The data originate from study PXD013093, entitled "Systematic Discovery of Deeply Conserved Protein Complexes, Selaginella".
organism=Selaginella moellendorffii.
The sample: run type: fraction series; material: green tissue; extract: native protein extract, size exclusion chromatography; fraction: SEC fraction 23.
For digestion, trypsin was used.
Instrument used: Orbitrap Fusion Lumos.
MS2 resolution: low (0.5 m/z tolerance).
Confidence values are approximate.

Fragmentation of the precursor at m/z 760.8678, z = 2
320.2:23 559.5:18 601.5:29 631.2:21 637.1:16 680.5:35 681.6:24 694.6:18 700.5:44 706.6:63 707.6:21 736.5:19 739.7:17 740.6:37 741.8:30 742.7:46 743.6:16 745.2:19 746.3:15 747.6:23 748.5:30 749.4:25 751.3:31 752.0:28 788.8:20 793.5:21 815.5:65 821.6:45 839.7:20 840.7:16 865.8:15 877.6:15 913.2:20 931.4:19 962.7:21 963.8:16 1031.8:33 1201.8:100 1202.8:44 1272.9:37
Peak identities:
320.2 y3
559.5 b6
700.5 y7
706.6 b7
707.6 b7 isotope
752.0 parent-H2O(2+)
815.5 y8
821.6 b8
962.7 y9
963.8 y9 isotope
1031.8 b10
1201.8 b12
1202.8 b12 isotope
1272.9 b13
Candidate: IYPGGAFDPLGLADD
Certainty: 90%
PTMs: none | Neutral mass: 1519.721 Da | Peptide ends: one end was not made by the enzyme